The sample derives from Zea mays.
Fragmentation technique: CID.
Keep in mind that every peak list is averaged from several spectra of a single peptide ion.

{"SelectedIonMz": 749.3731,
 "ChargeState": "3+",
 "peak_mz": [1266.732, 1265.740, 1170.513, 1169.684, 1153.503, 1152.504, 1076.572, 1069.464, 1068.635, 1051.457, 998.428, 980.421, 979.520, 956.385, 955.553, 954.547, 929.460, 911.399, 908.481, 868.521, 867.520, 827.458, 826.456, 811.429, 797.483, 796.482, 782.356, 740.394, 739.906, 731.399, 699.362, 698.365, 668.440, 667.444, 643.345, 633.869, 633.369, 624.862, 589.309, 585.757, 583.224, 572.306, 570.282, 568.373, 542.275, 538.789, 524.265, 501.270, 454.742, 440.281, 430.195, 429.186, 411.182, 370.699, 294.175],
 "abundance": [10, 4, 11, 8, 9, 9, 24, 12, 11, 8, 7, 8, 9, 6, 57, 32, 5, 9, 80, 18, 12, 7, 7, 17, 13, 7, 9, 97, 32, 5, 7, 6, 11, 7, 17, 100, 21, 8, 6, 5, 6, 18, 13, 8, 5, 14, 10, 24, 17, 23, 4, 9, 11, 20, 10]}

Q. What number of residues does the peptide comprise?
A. 25 residues long.

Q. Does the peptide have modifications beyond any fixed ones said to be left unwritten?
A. Negative.

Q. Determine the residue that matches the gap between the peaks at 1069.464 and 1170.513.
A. A difference of 101.049 is observed; it matches threonine (T), residue mass 101.048.

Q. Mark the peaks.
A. 370.699 (y(8)^2), 454.742 (y(10)^2), 501.270 (y(5)), 538.789 (y(12)^2), 570.282 (b(7)), 572.306 (y(6)), 589.309 (y(13)^2), 643.345 (y(7)), 740.394 (y(8)), 782.356 (b(9)), 811.429 (y(9)), 908.481 (y(10)), 911.399 (b(10)), 979.520 (y(11)), 980.421 (b(11)-H2O), 998.428 (b(11)), 1051.457 (b(12)-H2O), 1069.464 (b(12)), 1076.572 (y(12)), 1152.504 (b(13)-H2O), 1153.503 (b(13)-H2O M+1), 1170.513 (b(13))

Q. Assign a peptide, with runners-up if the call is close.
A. TLGGGPSPDESATPAPAPAAPAASR
Assignment confidence: 99%
Next best: none

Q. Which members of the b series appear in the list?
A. b7, b9, b10, b11, b12 and b13.

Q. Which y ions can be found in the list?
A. y5, y6, y7, y8, y9, y10, y11, y12 and y13.

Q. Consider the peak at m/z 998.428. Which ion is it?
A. What appears at m/z 998.428 is b(11), namely the first 11 residues (TLGGGPSPDES), charge 1+.